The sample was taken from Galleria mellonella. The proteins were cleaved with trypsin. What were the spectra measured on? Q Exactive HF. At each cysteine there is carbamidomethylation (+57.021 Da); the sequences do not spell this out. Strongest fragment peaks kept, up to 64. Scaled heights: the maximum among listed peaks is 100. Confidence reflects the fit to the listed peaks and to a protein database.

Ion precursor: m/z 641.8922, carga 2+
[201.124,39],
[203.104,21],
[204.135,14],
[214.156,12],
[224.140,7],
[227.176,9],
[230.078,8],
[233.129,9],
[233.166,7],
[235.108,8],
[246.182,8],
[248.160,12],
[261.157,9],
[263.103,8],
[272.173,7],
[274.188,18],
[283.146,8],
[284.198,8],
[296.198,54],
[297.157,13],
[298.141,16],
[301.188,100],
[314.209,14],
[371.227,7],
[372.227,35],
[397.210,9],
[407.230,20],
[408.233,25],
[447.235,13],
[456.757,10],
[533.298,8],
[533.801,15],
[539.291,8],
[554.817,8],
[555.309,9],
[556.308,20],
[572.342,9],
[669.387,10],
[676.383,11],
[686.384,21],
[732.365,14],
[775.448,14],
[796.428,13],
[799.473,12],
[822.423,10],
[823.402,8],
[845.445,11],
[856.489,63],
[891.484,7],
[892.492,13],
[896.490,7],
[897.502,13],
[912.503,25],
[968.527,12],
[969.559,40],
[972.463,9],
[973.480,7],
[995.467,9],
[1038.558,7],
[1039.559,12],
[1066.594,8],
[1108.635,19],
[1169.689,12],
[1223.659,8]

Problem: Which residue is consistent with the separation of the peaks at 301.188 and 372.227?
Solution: The spacing of 71.039 matches alanine (A), whose residue mass is 71.037.

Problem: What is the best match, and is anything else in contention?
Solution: ISLLGLNSLAPGK
Confidence in the match: confident

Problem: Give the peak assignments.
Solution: y3 = 301.188; y9 = 856.489; b3-H2O = 296.198; b2 = 201.124; y4 = 372.227; y7 = 686.384; b3 = 314.209; y2 = 204.135; y12 = 1169.689; y8 = 799.473; y6 = 572.342; internal-LL = 227.176; internal-LLG = 284.198; internal-SLLG = 371.227

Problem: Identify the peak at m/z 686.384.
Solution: m/z 686.384 = y7; the last 7 residues (NSLAPGK), charge 1+.